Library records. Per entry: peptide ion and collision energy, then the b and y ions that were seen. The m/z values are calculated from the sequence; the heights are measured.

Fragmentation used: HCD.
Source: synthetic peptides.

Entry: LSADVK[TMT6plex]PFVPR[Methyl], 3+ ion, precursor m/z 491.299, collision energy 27
```text
189.135,0.030 [y1]
201.123,0.210 [b2]
272.160,0.010 [b3]
286.187,0.040 [y2]
315.192,0.180 [y5^2]
385.256,0.040 [y3]
387.187,0.080 [b4]
422.260,0.110 [b6^2]
486.256,0.030 [b5]
493.821,0.450 [y6^2]
532.324,0.040 [y4]
543.355,0.200 [y7^2]
600.869,0.250 [y8^2]
629.377,1.000 [y5]
636.387,0.710 [y9^2]
642.382,0.020 [b10^2]
679.903,0.650 [y10^2]
843.514,0.050 [b6]
```

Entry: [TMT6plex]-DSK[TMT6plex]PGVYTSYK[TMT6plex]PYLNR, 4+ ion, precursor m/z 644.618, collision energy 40
```text
175.119,1.000 [y1]
289.162,0.143 [y2]
345.197,0.679 [b1]
395.247,0.571 [b3^2]
402.246,0.107 [y3]
432.229,0.250 [b2]
443.774,0.036 [b4^2]
472.284,0.571 [b5^2]
510.314,0.107 [y6^2]
521.818,0.679 [b6^2]
565.309,0.107 [y4]
591.845,0.107 [y7^2]
603.350,0.500 [b7^2]
635.361,0.214 [y8^2]
638.703,0.786 [b11^3]
653.874,0.179 [b8^2]
662.362,1.000 [y5]
685.885,0.179 [y9^2]
697.390,0.179 [b9^2]
725.408,0.143 [b13^3]
744.424,0.179 [y15^3]
767.417,0.214 [y10^2]
778.922,0.071 [b10^2]
789.487,0.107 [b3]
801.117,0.286 [b15^3]
816.951,0.036 [y11^2]
845.462,0.107 [y12^2]
893.988,0.428 [y13^2]
943.561,0.071 [b5]
1019.620,0.071 [y6]
1269.715,0.071 [y8]
1370.763,0.071 [y9]
1533.826,0.036 [y10]
```

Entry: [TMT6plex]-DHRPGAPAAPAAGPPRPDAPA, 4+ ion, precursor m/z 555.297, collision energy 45
```text
187.108,0.680 [y2]
258.145,0.030 [y3]
319.682,0.050 [b3^2]
345.197,0.450 [b1]
396.719,0.030 [b5^2]
410.719,0.030 [y8^2]
424.233,0.060 [b11^3]
432.238,0.170 [b6^2]
470.225,0.030 [y5]
480.764,0.130 [b7^2]
482.256,0.030 [b2]
516.283,0.620 [b8^2]
551.801,1.000 [b9^2]
583.655,0.030 [b16^3]
600.328,0.230 [b10^2]
626.326,0.020 [y6]
635.846,0.350 [b11^2]
638.357,0.030 [b3]
654.348,0.390 [b18^3]
671.365,0.060 [b12^2]
678.027,0.010 [b19^3]
678.357,0.020 [y15^2]
699.876,0.120 [b13^2]
723.378,0.200 [y7]
820.431,0.110 [y8]
863.469,0.010 [b6]
877.453,0.100 [y9]
948.490,0.060 [y10]
1019.527,0.030 [y11]
1031.558,0.020 [b8]
1102.595,0.030 [b9]
```

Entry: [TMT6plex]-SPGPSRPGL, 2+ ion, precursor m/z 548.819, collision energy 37
```text
189.123,0.010 [y2]
286.176,0.590 [y3]
313.685,0.020 [y6^2]
317.202,1.000 [b1]
390.722,0.070 [y8^2]
406.235,0.710 [b6^2]
442.277,0.020 [y4]
454.761,0.010 [b7^2]
471.276,0.310 [b3]
483.272,0.070 [b8^2]
529.309,0.010 [y5]
626.362,0.070 [y6]
655.361,0.100 [b5]
683.383,0.080 [y7]
780.436,0.680 [y8]
811.462,0.010 [b6]
```

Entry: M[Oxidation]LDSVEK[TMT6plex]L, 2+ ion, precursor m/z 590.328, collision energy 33
```text
132.102,0.290 [y1]
261.127,0.580 [b2]
359.239,0.180 [y4^2]
376.154,0.320 [b3]
463.186,0.140 [b4]
489.360,0.420 [y2]
618.402,1.000 [y3]
717.471,0.230 [y4]
804.503,0.500 [y5]
919.530,0.740 [y6]
1032.614,0.110 [y7]
```

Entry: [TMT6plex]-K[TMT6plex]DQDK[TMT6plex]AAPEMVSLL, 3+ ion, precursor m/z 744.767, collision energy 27
```text
132.102,0.080 [y1]
245.186,0.480 [y2]
332.218,0.120 [y3]
351.731,0.480 [b2^2]
473.274,0.240 [b4^2]
644.381,0.040 [y10^2]
651.903,0.120 [b5^2]
687.421,0.200 [b6^2]
702.455,0.040 [b2]
722.940,1.000 [b7^2]
788.422,0.120 [y7]
835.988,0.360 [b9^2]
901.508,0.560 [b10^2]
945.541,0.040 [b4]
951.042,0.760 [b11^2]
994.558,0.680 [b12^2]
1051.100,0.080 [b13^2]
1287.754,0.040 [y10]
```

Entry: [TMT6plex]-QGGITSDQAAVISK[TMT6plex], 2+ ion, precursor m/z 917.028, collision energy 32
```text
358.229,0.650 [b1]
376.276,0.490 [y1]
415.250,0.180 [b2]
463.308,0.980 [y2]
472.272,0.290 [b3]
576.392,0.760 [y3]
585.356,0.520 [b4]
675.460,0.360 [y4]
686.403,0.330 [b5]
746.497,0.340 [y5]
773.435,0.150 [b6]
817.534,0.240 [y6]
888.462,1.000 [b7]
945.593,0.650 [y7]
1016.521,0.260 [b8]
1060.620,0.160 [y8]
1087.558,0.330 [b9]
1147.652,0.240 [y9]
1158.595,0.470 [b10]
1248.700,0.380 [y10]
1257.664,0.520 [b11]
1361.784,0.060 [y11]
1370.748,0.330 [b12]
1418.805,0.080 [y12]
1457.780,0.100 [b13]
1475.827,0.380 [y13]
```

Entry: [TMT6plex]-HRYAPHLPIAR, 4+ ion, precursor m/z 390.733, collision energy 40
```text
175.119,0.700 [y1]
228.650,0.210 [y4^2]
229.469,0.020 [b3^3]
246.156,0.360 [y2]
253.148,0.020 [b4^3]
262.169,0.510 [b2^2]
331.186,0.020 [b6^3]
343.700,0.290 [b3^2]
359.240,0.440 [y3]
367.229,0.150 [b1]
379.219,0.600 [b4^2]
427.745,0.480 [b5^2]
456.293,1.000 [y4]
496.275,0.120 [b6^2]
523.330,0.070 [b2]
569.377,0.040 [y5]
686.394,0.060 [b3]
757.431,0.110 [b4]
854.483,0.070 [b5]
```

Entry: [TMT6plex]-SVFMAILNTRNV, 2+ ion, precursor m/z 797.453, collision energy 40
```text
232.129,0.060 [y2]
317.202,0.690 [b1]
388.230,0.040 [y3]
416.271,0.490 [b2]
489.278,0.090 [y4]
563.339,0.540 [b3]
603.321,0.080 [y5]
681.892,0.100 [b10^2]
694.380,0.510 [b4]
716.405,0.120 [y6]
738.913,0.050 [b11^2]
765.417,1.000 [b5]
829.489,0.090 [y7]
878.501,0.510 [b6]
900.526,0.180 [y8]
991.585,0.150 [b7]
1031.567,0.170 [y9]
1105.628,0.080 [b8]
1178.635,0.290 [y10]
1277.703,0.130 [y11]
```

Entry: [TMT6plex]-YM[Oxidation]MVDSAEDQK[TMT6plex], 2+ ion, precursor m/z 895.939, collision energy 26
```text
376.276,0.111 [y1]
393.234,0.222 [b1]
504.334,1.000 [y2]
619.361,0.111 [y3]
770.378,0.111 [b4]
885.405,0.333 [b5]
906.473,0.556 [y6]
1021.500,0.222 [y7]
1287.543,0.444 [b9]
```